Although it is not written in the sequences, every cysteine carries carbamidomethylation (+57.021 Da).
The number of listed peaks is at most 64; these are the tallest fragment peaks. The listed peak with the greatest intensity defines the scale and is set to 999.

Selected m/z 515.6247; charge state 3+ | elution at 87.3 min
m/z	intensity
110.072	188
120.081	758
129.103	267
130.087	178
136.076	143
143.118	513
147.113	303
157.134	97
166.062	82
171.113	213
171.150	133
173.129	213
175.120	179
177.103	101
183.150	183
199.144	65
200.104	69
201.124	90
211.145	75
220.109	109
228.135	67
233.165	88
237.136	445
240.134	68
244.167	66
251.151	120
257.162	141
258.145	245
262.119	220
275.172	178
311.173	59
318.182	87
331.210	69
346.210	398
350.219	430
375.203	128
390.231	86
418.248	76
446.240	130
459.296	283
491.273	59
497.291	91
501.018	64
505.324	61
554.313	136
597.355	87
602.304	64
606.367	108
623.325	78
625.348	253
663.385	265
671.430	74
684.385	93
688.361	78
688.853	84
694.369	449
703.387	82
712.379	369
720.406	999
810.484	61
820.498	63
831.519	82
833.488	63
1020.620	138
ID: VHLFGASLGGFLAQK [99%]
Mods: none
Molecular formula: C73H113N19O18
Monoisotopic mass: 1543.8511 Da
Intensity explained: 76%
Cleavages seen: 13 of 14
Source protein: Maspardin (SPG21, Q9NZD8)
Protein's organism: Homo sapiens
Explained peaks:
720.406 → y7
120.081 → imm(F)
143.118 → int LG-CO
694.369 → b7-H2O
237.136 → b2
350.219 → b3
346.210 → y3
712.379 → b7
147.113 → y1
459.296 → y4
129.103 → y1-H2O
663.385 → y6
625.348 → b6
258.145 → y2-NH3
262.119 → int GGF
173.129 → int SL-CO
171.113 → int LG
110.072 → imm(H)
130.087 → y1-NH3
275.172 → y2
257.162 → y2-H2O
554.313 → b5
375.203 → int LGGF
251.151 → int HL
606.367 → y5
684.385 → a7
497.291 → b4
201.124 → int SL
318.182 → int LFG
597.355 → a6
703.387 → y7-NH3
200.104 → int AQ
228.135 → int LGG
833.488 → y8

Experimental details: This sample is of Homo sapiens origin. Experimental condition: time: 7 h; method: label-free. Proteolysis was carried out with trypsin. Frag. method: HCD.